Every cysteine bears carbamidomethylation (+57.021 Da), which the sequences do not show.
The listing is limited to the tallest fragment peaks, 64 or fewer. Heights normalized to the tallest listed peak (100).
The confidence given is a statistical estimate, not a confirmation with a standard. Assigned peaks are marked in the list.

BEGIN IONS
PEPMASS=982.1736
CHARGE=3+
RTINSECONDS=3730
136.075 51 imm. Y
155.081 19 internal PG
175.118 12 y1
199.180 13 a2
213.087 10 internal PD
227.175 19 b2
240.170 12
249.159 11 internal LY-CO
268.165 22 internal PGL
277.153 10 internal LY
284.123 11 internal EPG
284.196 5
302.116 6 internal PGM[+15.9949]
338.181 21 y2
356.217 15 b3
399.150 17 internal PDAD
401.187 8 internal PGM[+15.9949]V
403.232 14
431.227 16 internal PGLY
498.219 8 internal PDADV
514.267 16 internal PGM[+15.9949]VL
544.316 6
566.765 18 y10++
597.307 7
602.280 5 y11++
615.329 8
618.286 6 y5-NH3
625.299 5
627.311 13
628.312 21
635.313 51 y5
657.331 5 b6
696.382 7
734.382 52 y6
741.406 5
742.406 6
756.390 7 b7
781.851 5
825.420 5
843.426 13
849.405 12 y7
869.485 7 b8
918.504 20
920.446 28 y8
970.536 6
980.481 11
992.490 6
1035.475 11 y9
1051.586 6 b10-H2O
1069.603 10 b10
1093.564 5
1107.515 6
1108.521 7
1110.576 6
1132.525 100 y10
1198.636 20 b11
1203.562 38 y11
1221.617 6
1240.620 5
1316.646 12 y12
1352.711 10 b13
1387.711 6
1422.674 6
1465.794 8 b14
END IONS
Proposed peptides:
#1 LLEPGM[+15.9949]VLTVEPGLYIAPDADVPAEYR (prob. 99%)
Elemental formula: C134H210N30O42S
Theoretical neutral mass: 2943.4940 Da
Share of listed intensity explained: 76%
Bond coverage: 19 of 26
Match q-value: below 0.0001
Precursor neutral mass: 2943.499 Da

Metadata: The digestion used trypsin. Note that the data were acquired on Q Exactive with HCD fragmentation.